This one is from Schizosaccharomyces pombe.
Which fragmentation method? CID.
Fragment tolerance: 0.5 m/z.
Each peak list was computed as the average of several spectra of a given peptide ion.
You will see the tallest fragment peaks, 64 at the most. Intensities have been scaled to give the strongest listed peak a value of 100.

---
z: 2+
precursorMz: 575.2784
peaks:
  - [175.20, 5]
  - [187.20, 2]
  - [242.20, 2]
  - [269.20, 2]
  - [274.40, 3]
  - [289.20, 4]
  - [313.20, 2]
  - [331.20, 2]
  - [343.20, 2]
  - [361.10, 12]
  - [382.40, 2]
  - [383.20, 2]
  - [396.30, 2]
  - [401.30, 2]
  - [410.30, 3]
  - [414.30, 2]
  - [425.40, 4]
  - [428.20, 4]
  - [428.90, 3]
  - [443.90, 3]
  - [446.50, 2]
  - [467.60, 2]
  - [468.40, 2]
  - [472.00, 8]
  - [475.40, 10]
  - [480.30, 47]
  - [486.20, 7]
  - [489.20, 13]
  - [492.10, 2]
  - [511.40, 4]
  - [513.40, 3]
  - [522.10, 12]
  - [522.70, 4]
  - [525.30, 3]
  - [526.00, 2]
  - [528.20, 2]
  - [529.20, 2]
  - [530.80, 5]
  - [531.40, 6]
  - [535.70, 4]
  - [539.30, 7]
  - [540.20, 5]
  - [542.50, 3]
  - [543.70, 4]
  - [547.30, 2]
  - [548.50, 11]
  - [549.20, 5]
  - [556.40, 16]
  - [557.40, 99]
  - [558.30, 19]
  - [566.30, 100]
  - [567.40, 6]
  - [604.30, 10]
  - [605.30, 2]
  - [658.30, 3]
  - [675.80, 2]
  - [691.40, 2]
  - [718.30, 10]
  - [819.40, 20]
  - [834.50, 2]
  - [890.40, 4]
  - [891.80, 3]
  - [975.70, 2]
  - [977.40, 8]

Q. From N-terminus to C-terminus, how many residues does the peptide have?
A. Residues: 11.

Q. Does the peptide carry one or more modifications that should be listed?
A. None to report.

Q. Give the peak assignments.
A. 175.20 -> y1, 242.20 -> b3-H2O, 313.20 -> b4-H2O, 331.20 -> b4, 343.20 -> y3-H2O, 361.10 -> y3, 475.40 -> y4, 480.30 -> y9-H2O^2, 489.20 -> y9^2, 528.20 -> b6-H2O, 566.30 -> p-H2O^2, 604.30 -> y5, 605.30 -> y5 13C, 658.30 -> b7-NH3, 718.30 -> y6, 819.40 -> y7, 890.40 -> y8, 977.40 -> y9

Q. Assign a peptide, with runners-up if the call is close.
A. ATSATNENSVR [very strong, 99%]

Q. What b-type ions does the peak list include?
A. b4.